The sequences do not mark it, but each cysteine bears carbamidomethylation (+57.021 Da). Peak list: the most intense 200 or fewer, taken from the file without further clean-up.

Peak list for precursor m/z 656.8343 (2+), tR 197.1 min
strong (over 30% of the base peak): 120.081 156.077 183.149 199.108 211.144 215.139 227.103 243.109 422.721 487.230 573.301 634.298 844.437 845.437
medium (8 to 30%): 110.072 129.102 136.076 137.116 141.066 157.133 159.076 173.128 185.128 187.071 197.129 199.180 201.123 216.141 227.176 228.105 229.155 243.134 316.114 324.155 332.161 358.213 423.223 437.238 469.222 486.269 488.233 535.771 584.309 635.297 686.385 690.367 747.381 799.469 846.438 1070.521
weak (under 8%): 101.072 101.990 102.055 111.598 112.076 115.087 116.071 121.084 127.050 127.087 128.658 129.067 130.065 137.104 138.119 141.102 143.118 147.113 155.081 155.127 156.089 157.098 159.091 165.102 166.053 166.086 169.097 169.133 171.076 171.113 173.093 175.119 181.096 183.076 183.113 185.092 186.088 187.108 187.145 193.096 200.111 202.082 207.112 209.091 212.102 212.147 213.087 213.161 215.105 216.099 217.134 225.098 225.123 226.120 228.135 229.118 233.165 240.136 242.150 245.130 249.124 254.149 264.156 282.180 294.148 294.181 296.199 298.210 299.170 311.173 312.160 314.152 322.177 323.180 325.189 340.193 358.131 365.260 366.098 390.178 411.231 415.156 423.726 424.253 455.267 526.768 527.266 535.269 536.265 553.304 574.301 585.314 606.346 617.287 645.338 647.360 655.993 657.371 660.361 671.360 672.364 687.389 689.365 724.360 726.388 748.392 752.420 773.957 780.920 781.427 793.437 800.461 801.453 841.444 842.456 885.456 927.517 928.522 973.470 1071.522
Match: ELPEPLFPFSH
Confidence in the match: high, 99%
Close rivals: none
Modifications: none
Calculated monoisotopic mass: 1311.6499 Da
Bond coverage: 9 of 10
Species: Homo sapiens
Precursor neutral mass: 1311.654 Da
Residues whose order the peaks leave open: E1-L2
Peak annotations:
- int(PE), 227.103
- y4+, 487.230
- y7+, 844.437
- int(PE-CO), 199.108
- a2+, 215.139
- y7++, 422.721
- immonium F, 120.081
- y7+ M+1, 845.437
- y5+, 634.298
- y2+, 243.109
- int(LP-CO), 183.149
- int(LP), 211.144
- y1+, 156.077
- y7++ M+1, 423.223
- immonium H, 110.072
- y4+ M+1, 488.233
- int(PLF), 358.213
- y9++, 535.771
- b2+, 243.134
- y5+ M+1, 635.297
- y6+, 747.381
- int(LPEP), 437.238
- y9+, 1070.521
- int(PEPLF), 584.309
- int(PE) M+1, 228.105
- int(PEP), 324.155
- int(PFS), 332.161
- y7+ M+2, 846.438
- a2+ M+1, 216.141
- y4-H2O+, 469.222
- b3-H2O+, 322.177
- int(PLFPFS), 689.365
- int(FP-CO), 217.134
- b2-H2O+, 225.123
- a1+, 102.055
- y2-H2O+, 225.098
- y9+ M+1, 1071.522
- y3+, 390.178
- int(FP), 245.130
- y7++ M+2, 423.726
- int(PE-CO) M+1, 200.111
- int(PLFP), 455.267
- int(LP) M+1, 212.147
- immonium F M+1, 121.084
- y8+, 973.470
- int(PEPLF) M+1, 585.314
- b3-H2O+ M+1, 323.180
- y9-H2O++, 526.768
- int(PE-H2O), 209.091
- int(PFS-H2O), 314.152

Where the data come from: organism=Homo sapiens. Conditions of this sample: material: formalin-fixed paraffin-embedded tumor tissue; clinical group: diffuse large B-cell lymphoma; mixed: patient tumor and super-SILAC cell line standard; extract: tryptic peptides, strong anion exchange fractionation. MS2 fragmentation method: HCD.